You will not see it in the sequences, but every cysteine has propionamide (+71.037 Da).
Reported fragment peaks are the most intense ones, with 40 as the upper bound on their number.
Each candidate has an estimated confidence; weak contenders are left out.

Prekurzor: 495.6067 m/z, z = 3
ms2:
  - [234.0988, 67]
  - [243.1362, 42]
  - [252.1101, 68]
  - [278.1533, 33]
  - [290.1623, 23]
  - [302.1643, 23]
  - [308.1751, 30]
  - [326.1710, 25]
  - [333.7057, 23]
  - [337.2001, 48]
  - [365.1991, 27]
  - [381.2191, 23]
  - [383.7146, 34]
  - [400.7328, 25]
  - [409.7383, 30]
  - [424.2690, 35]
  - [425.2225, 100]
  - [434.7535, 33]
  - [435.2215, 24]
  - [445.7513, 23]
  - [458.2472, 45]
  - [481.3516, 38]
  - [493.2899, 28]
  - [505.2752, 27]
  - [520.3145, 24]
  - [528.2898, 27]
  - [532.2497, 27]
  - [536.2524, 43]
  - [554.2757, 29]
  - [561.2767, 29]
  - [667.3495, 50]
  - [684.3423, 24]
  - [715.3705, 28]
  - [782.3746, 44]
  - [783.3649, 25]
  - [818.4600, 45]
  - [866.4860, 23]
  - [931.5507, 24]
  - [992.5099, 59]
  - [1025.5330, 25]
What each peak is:
| m/z | ion |
|---|---|
| 278.1533 | y2 +MK |
| 425.2225 | y3 +F |
| 667.3495 | y5 +IE |
| 782.3746 | y6 +D |
| 992.5099 | y8 +PL |
| 252.1101 | b3 +GHG |
| 365.1991 | b4 +L |
| 493.2899 | b5 +K |
| 818.4600 | b8 +PLD |
| 931.5507 | b9 +I |
| 536.2524 | y4-H2O |
| 234.0988 | b3-H2O |
| 337.2001 | a4 |
| 243.1362 | int IE |
| 308.1751 | int HGL |
| 326.1710 | int PLD |
| 715.3705 | int PLDIEF |
ID: GHGLKPLDIEFMK - confident
Elemental formula: C68H109N17O18S
Calculated mass: 1483.7857 Da
Mass error: +8.4 ppm
Matched intensity: 54%
Bond coverage: 8 of 12
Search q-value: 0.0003
Observed mass: 1483.798 Da
Peptide ends: one end was not made by the enzyme

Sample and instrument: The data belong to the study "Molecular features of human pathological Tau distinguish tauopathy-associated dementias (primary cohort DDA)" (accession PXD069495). Taxon: Homo sapiens. Sample conditions: material: cerebral cortex; clinical group: chronic traumatic encephalopathy; extract: sarkosyl-insoluble fraction. Proteins were proteolysed with trypsin. What were the spectra measured on? timsTOF Pro.